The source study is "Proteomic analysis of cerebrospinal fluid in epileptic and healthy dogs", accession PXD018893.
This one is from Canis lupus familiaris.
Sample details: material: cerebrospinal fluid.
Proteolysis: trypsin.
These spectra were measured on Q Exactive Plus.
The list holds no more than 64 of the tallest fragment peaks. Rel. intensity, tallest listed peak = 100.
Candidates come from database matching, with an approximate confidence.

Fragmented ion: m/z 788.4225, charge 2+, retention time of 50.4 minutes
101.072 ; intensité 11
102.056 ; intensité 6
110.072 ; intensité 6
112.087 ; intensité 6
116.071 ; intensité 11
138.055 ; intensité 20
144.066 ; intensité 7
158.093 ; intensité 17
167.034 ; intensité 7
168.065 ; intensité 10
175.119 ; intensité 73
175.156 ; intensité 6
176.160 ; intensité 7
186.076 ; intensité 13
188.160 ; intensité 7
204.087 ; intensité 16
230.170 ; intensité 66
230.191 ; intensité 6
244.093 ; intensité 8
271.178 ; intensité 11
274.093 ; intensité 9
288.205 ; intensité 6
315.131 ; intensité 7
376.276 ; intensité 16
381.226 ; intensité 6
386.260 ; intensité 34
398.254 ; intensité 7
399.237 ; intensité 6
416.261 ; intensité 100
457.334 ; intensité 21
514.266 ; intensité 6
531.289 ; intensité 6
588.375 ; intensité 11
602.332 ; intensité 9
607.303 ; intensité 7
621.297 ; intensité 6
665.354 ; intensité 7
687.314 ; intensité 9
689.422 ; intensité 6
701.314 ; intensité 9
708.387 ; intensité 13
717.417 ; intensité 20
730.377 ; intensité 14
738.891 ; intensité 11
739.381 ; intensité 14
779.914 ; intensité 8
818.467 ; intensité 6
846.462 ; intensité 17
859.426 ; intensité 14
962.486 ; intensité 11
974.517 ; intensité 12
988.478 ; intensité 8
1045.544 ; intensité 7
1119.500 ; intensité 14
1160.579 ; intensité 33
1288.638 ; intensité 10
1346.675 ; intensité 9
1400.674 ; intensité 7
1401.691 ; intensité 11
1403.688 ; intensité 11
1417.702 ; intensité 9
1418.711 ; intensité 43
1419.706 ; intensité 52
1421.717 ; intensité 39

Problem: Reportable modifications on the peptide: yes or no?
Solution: Yes, this peptide has a TMT 6/10/11-plex tag on K2.

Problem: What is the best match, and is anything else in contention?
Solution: VK[+229.1629]MEEQADQIR (prob. 99%)

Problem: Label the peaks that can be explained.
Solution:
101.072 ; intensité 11 Q immonium
102.056 ; intensité 6 E immonium
110.072 ; intensité 6 none
112.087 ; intensité 6 R-NH3 immonium
116.071 ; intensité 11 none
138.055 ; intensité 20 none
144.066 ; intensité 7 none
158.093 ; intensité 17 y1-NH3
167.034 ; intensité 7 none
168.065 ; intensité 10 none
175.119 ; intensité 73 y1
175.156 ; intensité 6 none
176.160 ; intensité 7 none
186.076 ; intensité 13 none
188.160 ; intensité 7 none
204.087 ; intensité 16 none
230.170 ; intensité 66 tag ion
230.191 ; intensité 6 none
244.093 ; intensité 8 int DQ
271.178 ; intensité 11 y2-NH3
274.093 ; intensité 9 none
288.205 ; intensité 6 y2
315.131 ; intensité 7 int QAD
376.276 ; intensité 16 none
381.226 ; intensité 6 none
386.260 ; intensité 34 none
398.254 ; intensité 7 y3-H2O
399.237 ; intensité 6 y3-NH3
416.261 ; intensité 100 y3
457.334 ; intensité 21 b2
514.266 ; intensité 6 y4-NH3
531.289 ; intensité 6 y4
588.375 ; intensité 11 b3
602.332 ; intensité 9 y5
607.303 ; intensité 7 none
621.297 ; intensité 6 none
665.354 ; intensité 7 none
687.314 ; intensité 9 none
689.422 ; intensité 6 a4
701.314 ; intensité 9 none
708.387 ; intensité 13 none
717.417 ; intensité 20 b4
730.377 ; intensité 14 y6
738.891 ; intensité 11 y10 2+
739.381 ; intensité 14 none
779.914 ; intensité 8 precursor-NH3 2+
818.467 ; intensité 6 a5
846.462 ; intensité 17 b5
859.426 ; intensité 14 y7
962.486 ; intensité 11 none
974.517 ; intensité 12 b6
988.478 ; intensité 8 y8
1045.544 ; intensité 7 b7
1119.500 ; intensité 14 y9
1160.579 ; intensité 33 b8
1288.638 ; intensité 10 b9
1346.675 ; intensité 9 none
1400.674 ; intensité 7 none
1401.691 ; intensité 11 none
1403.688 ; intensité 11 none
1417.702 ; intensité 9 none
1418.711 ; intensité 43 none
1419.706 ; intensité 52 none
1421.717 ; intensité 39 none

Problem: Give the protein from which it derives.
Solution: Apolipoprotein E (APOE, P18649), residues 265 to 275; the same sequence is also encoded elsewhere (other genes: 4).